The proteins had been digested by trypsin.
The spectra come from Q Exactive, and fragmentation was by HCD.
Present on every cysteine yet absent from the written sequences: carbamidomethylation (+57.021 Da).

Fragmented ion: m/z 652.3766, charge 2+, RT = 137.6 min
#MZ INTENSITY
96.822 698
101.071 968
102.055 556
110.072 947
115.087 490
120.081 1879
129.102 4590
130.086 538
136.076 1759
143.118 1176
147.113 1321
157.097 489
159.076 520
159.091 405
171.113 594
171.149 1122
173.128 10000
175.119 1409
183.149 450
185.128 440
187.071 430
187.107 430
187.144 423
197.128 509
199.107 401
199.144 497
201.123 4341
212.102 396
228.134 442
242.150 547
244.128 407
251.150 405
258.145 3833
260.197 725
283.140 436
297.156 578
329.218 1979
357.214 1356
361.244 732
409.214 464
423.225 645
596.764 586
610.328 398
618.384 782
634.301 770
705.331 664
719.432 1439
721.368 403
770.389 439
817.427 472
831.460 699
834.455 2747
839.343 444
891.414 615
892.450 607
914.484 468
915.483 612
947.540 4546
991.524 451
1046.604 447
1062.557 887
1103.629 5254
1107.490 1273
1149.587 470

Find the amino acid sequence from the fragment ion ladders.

For precursor m/z 652.3766 and charge 2+: neutral mass 1302.739 Da.

y series | from C-terminus | start H2O + H+ (19.018):
y1 147.113: +128.095 = K
y2 260.197: +113.084 = L/I
y3 361.244: +101.047 = T
y ion 618.384: +257.140 = perhaps E + K, or R + T (order unknown)
y ion 719.432: +101.048 = T
y ion 834.455: +115.023 = D
y ion 947.540: +113.085 = L/I
y ion 1046.604: +99.064 = V
y ion 1103.629: +57.025 = G
Last y ion to whole peptide (MH+): 200.12 = perhaps L/I + S, or T + V (order unknown)

b-ion ladder, read starting at the N-terminus, from a single proton (1.007):
b2 201.123: +200.116 = perhaps L/I + S, or T + V (order unknown)
b3 258.145: +57.022 = G
b4 357.214: +99.069 = V

Reading, N- to C-terminus: <gap 200.116>GVLDT<gap 257.140>TLK (unresolved stretches are given as masses). Mass does not tell L from I, so L stands for either.

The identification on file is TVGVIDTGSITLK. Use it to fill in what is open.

200.116 Da is TV, whose residues add up to 200.116.
257.140 Da is GSI, whose residues add up to 257.138.
The peptide's calculated mass is 1302.739 Da.

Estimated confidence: firm
Annotation: a2 173.128 | y11 1103.629 | y1-H2O 129.102 | y9 947.540 | b2 201.123 | b3 258.145 | y8 834.455 | a4 329.218 | y7 719.432 | b4 357.214 | y1 147.113 | y6 618.384 | y3 361.244 | y2 260.197 | y1-NH3 130.086 | internal TG 159.076 | internal VG 157.097 | y8-NH3 817.427 | y8-NH3²⁺ 409.214 | y10 1046.604